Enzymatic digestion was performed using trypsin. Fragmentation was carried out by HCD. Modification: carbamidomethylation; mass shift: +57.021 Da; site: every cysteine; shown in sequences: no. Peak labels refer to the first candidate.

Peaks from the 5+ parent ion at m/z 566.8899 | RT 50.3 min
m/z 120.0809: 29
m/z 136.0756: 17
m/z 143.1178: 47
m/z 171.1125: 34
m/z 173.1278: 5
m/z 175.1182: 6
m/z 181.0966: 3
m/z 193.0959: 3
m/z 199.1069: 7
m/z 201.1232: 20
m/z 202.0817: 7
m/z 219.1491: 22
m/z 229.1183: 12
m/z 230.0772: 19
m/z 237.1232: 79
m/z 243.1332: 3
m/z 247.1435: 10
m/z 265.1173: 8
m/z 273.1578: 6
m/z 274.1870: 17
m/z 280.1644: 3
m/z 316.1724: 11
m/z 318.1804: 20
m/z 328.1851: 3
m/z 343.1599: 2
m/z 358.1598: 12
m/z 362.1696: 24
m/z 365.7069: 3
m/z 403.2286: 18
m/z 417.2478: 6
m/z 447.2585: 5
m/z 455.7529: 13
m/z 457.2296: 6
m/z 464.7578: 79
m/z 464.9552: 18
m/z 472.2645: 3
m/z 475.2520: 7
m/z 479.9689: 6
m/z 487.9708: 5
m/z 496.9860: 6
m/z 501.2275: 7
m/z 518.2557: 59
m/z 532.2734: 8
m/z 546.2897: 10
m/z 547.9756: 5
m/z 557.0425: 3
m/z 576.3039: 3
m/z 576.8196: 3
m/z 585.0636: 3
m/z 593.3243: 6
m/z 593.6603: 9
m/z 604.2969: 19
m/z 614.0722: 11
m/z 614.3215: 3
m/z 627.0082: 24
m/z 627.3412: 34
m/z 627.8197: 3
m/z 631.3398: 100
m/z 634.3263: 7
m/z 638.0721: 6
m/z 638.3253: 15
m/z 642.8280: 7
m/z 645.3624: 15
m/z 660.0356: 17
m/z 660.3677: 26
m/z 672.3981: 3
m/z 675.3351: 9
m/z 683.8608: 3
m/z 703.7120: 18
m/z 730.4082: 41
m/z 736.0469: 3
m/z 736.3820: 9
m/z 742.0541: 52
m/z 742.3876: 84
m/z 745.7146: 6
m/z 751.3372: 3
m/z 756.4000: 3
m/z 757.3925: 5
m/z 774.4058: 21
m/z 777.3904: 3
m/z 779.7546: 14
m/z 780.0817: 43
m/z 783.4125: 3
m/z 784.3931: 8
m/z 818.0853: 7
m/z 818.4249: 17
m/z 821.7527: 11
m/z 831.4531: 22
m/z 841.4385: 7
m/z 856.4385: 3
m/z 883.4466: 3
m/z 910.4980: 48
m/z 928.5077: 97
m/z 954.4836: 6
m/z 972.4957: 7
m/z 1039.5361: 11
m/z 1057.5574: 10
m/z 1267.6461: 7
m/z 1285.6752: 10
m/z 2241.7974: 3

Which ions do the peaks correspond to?
175.1182: y_1 +R
280.1644: y_5 2+
672.3981: y_6 +L
472.2645: y_8 2+ +RD
593.3243: y_15 3+
627.0082: y_16 3+ +T
660.0356: y_17 3+ +V
703.7120: y_18 3+ +M
742.0541: y_19 3+ +D
779.7546: y_20 3+ +I
818.0853: y_21 3+ +D
265.1173: b_2 +TY
237.1232: a_2
136.0756: immonium Y
593.6603: y_15 3+ isotope
627.3412: y_16 3+ isotope
660.3677: y_17 3+ isotope
742.3876: y_19 3+ isotope
818.4249: y_21 3+ isotope

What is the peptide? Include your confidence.
TYNDIDMVTHLLAERDRDLELAAR
Assignment confidence: confident

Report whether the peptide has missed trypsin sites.
The missed-cleavage count is 2, with no cut after R15 and R17.

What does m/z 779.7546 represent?
For m/z 779.7546, the assignment is y_20 3+: the last 20 residues (IDMVTHLLAERDRDLELAAR), charge 3+.

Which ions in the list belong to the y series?
y1, y5, y6, y8, y15, y16, y17, y18, y19, y20 and y21.

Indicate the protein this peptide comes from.
Trafficking kinesin-binding protein 2 (TRAK2, O60296), residues 108 to 131.